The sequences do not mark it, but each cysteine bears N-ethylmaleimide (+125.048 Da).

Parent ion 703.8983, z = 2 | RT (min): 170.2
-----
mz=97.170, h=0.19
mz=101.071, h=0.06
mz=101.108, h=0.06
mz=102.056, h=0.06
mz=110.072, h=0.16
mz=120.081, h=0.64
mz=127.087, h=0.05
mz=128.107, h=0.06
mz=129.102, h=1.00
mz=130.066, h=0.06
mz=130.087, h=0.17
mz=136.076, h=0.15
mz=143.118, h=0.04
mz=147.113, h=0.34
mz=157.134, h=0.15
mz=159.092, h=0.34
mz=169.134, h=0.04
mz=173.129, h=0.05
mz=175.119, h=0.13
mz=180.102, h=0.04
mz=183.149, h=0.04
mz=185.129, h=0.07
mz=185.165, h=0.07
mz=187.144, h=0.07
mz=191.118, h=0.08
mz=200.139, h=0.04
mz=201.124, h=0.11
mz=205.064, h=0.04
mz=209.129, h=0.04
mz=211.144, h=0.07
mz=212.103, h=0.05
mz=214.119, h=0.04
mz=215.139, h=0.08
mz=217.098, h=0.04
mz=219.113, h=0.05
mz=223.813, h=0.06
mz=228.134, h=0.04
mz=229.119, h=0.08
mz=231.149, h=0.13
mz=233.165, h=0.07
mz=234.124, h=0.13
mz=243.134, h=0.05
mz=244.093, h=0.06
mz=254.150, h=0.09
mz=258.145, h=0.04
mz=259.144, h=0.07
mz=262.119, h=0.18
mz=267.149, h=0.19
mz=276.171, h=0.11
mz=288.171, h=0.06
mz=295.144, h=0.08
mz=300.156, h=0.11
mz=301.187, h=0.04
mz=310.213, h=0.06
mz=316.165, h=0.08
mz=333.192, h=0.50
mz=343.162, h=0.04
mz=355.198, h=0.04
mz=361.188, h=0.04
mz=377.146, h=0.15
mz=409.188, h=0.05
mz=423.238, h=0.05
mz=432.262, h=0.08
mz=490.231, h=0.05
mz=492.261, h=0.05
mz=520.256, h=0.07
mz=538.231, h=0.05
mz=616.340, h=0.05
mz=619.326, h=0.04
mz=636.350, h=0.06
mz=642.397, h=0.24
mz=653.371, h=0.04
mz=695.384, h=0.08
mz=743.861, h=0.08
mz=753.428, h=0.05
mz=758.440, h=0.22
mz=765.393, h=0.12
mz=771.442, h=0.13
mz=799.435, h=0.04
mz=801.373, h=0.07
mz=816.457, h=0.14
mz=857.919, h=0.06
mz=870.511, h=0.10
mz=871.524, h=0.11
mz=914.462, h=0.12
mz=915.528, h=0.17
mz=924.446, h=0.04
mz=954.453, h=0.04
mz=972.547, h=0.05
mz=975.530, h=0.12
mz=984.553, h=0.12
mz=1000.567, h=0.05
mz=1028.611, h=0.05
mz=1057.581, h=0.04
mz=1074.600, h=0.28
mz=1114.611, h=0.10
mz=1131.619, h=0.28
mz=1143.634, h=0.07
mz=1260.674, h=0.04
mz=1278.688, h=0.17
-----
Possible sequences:
1. KFFNVEPLVWK, confident, 99%
Share of listed intensity explained: 57% | Bonds covered: 9 of 10 | Organism: Drosophila melanogaster | Measured neutral mass: 1405.782 Da | Order taken from the database: P7-L8
Fragment annotation:
a1+ 101.108
imm(E) 102.056
imm(F) 120.081
y1-H2O+ 129.102
y1-NH3+ 130.087
y1+ 147.113
imm(W) 159.092
internal PL-CO 183.149
internal VE-CO 201.124
internal PL 211.144
internal NV 214.119
internal VE 229.119
internal FN-CO 234.124
b2-NH3+ 259.144
internal FN 262.119
b2+ 276.171
internal PLV 310.213
y2-NH3+ 316.165
y2+ 333.192
internal NVE 343.162
internal FNV 361.188
b3+ 423.238
y3+ 432.262
internal FNVE 490.231
b4-NH3+ 520.256
b5-NH3+ 619.326
b5+ 636.350
y5+ 642.397
precursor-NH3++ 695.384
y6-H2O+ 753.428
b6+ 765.393
y6+ 771.442
y7+ 870.511
b8+ 975.530
y8+ 984.553
b9-NH3+ 1057.581
b9+ 1074.600
y9+ 1131.619
b10+ 1260.674
y10+ 1278.688
Probably mixed in: FFNEIGVNVLEK (2+), giving b2+ 295.144, b3+ 409.188, b4+ 538.231, y7+ 758.440, y8+ 871.524, y9+ 1000.567, y10+ 1114.611

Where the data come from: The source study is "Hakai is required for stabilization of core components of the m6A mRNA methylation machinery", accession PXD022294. Species sampled: Drosophila melanogaster. Sample conditions: strain: S2R+; material: cells; genotype: control knockdown (lacZ dsRNA). Digestion of the proteins employed trypsin. Fragmentation was carried out by HCD, with Q Exactive Plus as the instrument.